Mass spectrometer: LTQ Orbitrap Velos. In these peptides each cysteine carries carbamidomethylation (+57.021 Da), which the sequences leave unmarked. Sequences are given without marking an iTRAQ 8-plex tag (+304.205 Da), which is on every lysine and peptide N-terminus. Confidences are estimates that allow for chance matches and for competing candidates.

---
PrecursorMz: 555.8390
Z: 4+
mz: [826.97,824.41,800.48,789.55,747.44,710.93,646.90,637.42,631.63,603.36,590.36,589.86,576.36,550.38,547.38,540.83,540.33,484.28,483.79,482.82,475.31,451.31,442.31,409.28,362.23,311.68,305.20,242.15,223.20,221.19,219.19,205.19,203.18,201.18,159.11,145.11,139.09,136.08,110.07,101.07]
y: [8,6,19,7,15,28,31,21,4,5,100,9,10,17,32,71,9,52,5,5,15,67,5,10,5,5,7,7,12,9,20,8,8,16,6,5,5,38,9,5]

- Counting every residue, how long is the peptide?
  A total of 11 residues.

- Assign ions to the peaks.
  101.07 (imm. Q), 136.08 (imm. Y), 242.15 (internal-IQ), 451.31 (y_1), 484.28 (b_3^2+), 540.83 (b_4^2+), 550.38 (y_2), 590.36 (b_5^2+), 637.42 (y_3), 646.90 (b_6^2+), 710.93 (b_7^2+), 800.48 (y_4), 826.97 (b_9-H2O^2+)

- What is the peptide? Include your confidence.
  DKDLVIQYSVK (very high)

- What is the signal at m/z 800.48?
  The identity of the m/z 800.48 peak is y_4: the last 4 residues (YSVK), charge 1+.

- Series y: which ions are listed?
  y1, y2, y3 and y4.